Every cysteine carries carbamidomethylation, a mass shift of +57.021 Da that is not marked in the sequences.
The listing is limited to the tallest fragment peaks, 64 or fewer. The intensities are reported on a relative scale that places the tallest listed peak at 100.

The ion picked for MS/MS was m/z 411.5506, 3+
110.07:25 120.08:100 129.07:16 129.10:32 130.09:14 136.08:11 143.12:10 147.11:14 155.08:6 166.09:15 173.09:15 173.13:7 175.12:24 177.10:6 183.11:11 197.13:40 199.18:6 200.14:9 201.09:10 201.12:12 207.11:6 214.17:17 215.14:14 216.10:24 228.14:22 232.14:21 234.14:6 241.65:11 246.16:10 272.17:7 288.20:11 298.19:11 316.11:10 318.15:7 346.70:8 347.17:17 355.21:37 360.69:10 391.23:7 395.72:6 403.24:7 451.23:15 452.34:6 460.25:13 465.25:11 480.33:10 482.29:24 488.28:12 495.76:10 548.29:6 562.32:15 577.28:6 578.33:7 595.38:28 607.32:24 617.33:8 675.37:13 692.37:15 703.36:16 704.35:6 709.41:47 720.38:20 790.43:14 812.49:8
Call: EIAEDLADKTK
Est. probability: 0.90
Runners-up: n/a
Modified residues: none; Calculated mass: 1231.6296 Da; Intensity explained: 13%; Cleavages seen: 4 of 10; Measured neutral mass: 1231.630 Da; Order taken from the database: E1-I2, A3-E4, D5-L6, A7-T10
Fragment ions: 129.10 -> y1-H2O, 130.09 -> y1-NH3, 147.11 -> y1, 215.14 -> a2, 395.72 -> y7(2+), 451.23 -> y8-H2O(2+), 495.76 -> y9(2+), 562.32 -> y5, 790.43 -> y7

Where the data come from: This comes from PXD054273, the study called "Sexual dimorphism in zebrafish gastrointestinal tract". The sample analysed here came from Danio rerio. The sample: material: gastrointestinal tract. Peptides were generated by digestion with trypsin. Mass spectrometer Q Exactive HF, fragmentation HCD.